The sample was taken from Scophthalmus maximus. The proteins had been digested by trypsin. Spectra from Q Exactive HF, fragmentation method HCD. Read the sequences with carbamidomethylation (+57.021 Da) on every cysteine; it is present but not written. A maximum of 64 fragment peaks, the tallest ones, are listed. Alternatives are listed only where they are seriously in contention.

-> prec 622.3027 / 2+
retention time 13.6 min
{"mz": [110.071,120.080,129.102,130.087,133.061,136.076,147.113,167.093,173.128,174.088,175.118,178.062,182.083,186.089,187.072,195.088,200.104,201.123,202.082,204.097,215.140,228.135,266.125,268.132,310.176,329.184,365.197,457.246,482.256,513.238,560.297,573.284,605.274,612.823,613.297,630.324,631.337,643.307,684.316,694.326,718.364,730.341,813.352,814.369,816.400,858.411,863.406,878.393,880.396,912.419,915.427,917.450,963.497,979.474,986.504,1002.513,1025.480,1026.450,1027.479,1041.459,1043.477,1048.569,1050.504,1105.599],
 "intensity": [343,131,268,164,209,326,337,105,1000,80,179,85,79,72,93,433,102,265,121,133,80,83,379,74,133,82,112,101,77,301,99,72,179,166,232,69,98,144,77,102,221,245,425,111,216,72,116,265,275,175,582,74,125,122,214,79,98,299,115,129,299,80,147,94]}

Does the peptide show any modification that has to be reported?
No, there is none to report.

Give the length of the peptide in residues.
Residues: 11.

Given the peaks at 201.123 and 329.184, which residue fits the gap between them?
Gap: 128.061 | Match: glutamine (Q) | Residue mass: 128.059

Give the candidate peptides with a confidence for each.
- SIQGQSGEFYK (almost certain, 99%)

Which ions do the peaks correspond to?
147.113 y1; 310.176 y2; 457.246 y3; 643.307 y5; 730.341 y6; 858.411 y7; 915.427 y8; 1043.477 y9; 201.123 b2; 329.184 b3; 129.102 y1-18; 130.087 y1-17; 1025.480 y9-18; 1026.450 y9-17; 513.238 y9-18^2; 173.128 a2; 613.297 precursor-18^2; 186.089 int. QG; 187.072 int. GE; 120.080 imm(F); 136.076 imm(Y)

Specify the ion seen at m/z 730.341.
m/z 730.341 = y6; the last 6 residues (SGEFYK), charge 1+.

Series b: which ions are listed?
b2 and b3.

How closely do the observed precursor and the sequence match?
Error in ppm: +2.2 (calculated m/z 622.3013).

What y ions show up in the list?
y1, y2, y3, y5, y6, y7, y8 and y9.